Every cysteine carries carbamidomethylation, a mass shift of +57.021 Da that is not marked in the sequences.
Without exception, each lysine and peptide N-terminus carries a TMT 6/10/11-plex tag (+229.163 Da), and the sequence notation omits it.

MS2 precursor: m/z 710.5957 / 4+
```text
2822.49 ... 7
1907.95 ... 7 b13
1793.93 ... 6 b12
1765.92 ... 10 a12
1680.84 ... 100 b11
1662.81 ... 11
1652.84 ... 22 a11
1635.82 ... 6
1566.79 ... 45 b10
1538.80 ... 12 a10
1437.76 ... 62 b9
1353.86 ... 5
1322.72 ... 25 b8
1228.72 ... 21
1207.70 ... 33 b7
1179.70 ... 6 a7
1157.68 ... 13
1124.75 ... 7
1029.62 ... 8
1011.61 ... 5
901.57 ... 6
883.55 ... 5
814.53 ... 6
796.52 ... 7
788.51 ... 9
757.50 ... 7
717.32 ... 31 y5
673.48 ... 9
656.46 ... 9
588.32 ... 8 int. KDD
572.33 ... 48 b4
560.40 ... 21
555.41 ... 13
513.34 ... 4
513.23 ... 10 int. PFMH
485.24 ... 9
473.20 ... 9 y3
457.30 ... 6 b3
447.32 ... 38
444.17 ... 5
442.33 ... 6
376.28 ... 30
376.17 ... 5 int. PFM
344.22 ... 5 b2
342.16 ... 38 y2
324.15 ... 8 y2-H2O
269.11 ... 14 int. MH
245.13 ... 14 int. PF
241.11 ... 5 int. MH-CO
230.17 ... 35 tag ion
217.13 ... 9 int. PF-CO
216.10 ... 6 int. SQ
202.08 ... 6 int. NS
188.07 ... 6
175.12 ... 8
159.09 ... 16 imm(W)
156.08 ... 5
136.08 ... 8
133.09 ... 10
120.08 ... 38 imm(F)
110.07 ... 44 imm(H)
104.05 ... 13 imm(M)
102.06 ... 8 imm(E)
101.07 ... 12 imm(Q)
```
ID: GGLDFMKDDENINSQPFMHW
How sure: 99%
Mods: only the fixed ones; Cleavages seen: 13 of 19; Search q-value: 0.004; Neutral mass: 2838.354 Da

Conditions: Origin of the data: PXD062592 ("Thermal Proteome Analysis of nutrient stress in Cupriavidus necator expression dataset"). The sample was prepared from Cupriavidus necator H16. Sample details: strain: H16; material: cells. Peptides were produced with trypsin as the protease. Data were collected on Q Exactive. Fragments with a clear isotope pattern were recalculated as singly charged ions.